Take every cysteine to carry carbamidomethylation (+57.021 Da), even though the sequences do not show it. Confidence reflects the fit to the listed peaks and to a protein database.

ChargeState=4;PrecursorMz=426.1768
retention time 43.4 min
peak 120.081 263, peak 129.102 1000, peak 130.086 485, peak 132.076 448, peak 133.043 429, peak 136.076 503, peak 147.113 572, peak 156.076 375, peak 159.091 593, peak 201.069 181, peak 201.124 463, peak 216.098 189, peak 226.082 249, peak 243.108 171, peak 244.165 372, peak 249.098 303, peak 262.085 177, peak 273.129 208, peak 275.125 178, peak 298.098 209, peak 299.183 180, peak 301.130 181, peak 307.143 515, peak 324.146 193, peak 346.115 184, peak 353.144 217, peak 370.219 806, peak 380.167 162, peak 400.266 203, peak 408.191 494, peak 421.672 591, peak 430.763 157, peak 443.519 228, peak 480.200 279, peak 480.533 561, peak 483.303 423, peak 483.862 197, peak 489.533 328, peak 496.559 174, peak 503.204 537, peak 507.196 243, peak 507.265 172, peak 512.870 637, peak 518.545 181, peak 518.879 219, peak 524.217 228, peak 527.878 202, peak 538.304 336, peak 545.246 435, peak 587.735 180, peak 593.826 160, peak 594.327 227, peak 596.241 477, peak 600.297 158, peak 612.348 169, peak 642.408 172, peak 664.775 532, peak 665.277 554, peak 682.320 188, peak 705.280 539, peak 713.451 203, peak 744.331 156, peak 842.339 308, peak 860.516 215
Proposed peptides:
1. MNQHWYHCHTCK - 99%
PTMs: only the fixed ones
Theoretical neutral mass: 1700.6759 Da
Cleavages seen: 10 of 11
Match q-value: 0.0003
Protein's organism: Trichoplusia ni
Neutral mass: 1700.678 Da
Labelled peaks:
y1-18	129.10
y1-17	130.09
Imm-C(cam)	133.04
Imm-Y	136.08
y1	147.11
Imm-W	159.09
y4(2+)	273.13
y2	307.14
y5(2+)	353.14
internal-NQH	380.17
y3	408.19
y6(2+)	421.67
y9(3+)	443.52
y7(2+)	503.20
y11(3+)	524.22
y4	545.25
y8-17(2+)	587.74
y8(2+)	596.24
y9(2+)	664.78
y9(2+) 13C	665.28
y5	705.28
y6	842.34

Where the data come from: The analysed material came from Trichoplusia ni. Recorded for this sample: strain: High Five cells; material: purified recombinant human UBR4/KCMF1/CALM1 complex with copurified insect proteins; extract: HisTrap affinity and size-exclusion purification. For digestion, trypsin was used. The instrument was Orbitrap Exploris 480, and the fragmentation method was HCD.